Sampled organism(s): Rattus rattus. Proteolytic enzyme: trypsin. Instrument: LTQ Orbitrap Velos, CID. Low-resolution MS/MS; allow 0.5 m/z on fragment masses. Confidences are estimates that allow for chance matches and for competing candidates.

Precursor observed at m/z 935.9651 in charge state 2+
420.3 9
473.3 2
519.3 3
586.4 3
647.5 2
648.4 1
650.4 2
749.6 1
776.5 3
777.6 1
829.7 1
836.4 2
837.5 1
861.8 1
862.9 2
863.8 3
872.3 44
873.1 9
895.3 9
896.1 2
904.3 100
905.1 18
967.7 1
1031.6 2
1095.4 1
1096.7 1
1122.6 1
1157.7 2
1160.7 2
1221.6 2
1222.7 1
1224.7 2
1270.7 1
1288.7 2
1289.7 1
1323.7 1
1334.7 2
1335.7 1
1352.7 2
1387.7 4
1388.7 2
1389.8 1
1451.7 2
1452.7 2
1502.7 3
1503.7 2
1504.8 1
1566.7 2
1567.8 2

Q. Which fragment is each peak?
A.
650.4: y5
1451.7: y12
420.3: b1
647.5: b3
776.5: b4
904.3: b5
1122.6: b7
1221.6: b8
648.4: b3 13C
777.6: b4 13C
905.1: b5 13C
1222.7: b8 13C
1452.7: y12 13C

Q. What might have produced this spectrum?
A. [iTRAQ8plex]-DVQEQM[Oxidation]AVLM[Oxidation]QSR
Confidence: 0.99
Runners-up: none close

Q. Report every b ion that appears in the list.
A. b1, b3, b4, b5, b7 and b8.

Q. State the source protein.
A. Rab GTPase-binding effector protein 1 (Rabep1, O35550, Rattus norvegicus), residues 623 to 635.

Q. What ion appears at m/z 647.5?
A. Identity of m/z 647.5: b3 - the first 3 residues (DVQ), charge 1+.

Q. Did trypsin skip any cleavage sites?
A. None present.